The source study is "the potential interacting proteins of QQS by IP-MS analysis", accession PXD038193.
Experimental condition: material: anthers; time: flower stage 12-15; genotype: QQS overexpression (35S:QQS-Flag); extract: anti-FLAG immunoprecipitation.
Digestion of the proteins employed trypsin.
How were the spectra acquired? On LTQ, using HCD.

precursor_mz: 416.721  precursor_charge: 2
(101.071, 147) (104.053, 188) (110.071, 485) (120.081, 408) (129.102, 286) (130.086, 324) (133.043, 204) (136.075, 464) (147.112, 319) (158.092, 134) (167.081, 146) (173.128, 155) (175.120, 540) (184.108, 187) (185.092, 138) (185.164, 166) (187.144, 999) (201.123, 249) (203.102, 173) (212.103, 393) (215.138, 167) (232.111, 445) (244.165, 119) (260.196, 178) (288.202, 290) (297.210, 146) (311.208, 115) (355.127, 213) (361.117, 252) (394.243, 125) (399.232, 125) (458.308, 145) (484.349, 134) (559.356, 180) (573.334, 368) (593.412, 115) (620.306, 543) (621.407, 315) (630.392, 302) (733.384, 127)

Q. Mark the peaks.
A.
175.12,y1 +R
458.31,y4 +LVA
573.33,y5 +D
158.09,y1-17
133.04,a1
232.11,a2

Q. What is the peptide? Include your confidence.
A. C[Carbamidomethyl]VDLVAR
Certainty: 95%

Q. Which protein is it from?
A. DJ-1 protein homolog E (DJ1E, Q9ZV19), residues 104 to 110; the same sequence is also encoded elsewhere (other genes: 3).

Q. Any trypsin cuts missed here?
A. There are none.

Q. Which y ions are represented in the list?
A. y1, y4 and y5.